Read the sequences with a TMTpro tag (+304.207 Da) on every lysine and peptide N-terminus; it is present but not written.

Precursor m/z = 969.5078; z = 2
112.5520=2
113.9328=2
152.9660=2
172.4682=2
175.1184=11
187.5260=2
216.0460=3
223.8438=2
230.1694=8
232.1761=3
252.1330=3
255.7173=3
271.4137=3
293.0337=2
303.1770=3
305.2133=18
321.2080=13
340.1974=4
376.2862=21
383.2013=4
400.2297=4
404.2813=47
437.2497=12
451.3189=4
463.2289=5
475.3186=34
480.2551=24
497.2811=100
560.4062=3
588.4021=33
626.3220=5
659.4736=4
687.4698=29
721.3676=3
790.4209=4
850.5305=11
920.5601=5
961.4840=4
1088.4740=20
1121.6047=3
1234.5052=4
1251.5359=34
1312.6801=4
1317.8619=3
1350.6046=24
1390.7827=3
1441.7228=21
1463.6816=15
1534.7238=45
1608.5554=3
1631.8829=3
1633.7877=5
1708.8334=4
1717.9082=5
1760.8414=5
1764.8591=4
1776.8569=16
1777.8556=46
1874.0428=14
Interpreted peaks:
y(1): 175.1184
y(3): 303.1770
y(4): 400.2297
y(5): 497.2811
y(6): 626.3220
y(10): 1088.4740
y(11): 1251.5359
y(12): 1350.6046
y(13): 1463.6816
y(14): 1534.7238
b(1): 404.2813
b(2): 475.3186
b(3): 588.4021
b(4): 687.4698
b(5): 850.5305
b(9): 1312.6801
b(10): 1441.7228
y(4)-NH3: 383.2013
y(5)-NH3: 480.2551
y(11)-NH3: 1234.5052
a(1): 376.2862
a(3): 560.4062
a(4): 659.4736
internal-PPG: 252.1330
tag ion: 305.2133
Potential peptides:
1) VALVYGQM(+31.99)NEPPGAR (85%)
Modifications: dioxidation on M8; Molecular formula: C78[13C]7H137N21[15N]2O26S; Monoisotopic mass: 1937.0001 Da; Intensity explained: 72%; Backbone bonds with an ion: 10 of 14; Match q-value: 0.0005; Species: Mus musculus; Residues whose order the peaks leave open: G6-N9, G13-A14

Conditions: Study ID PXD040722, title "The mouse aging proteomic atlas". The sample originates from Mus musculus. Sample details: strain: C57BL/6J; genotype: wild type; mixed in run: ages 6, 15, 24 and 30 months. The digesting enzyme was trypsin. The measurements were made on Orbitrap Fusion Lumos.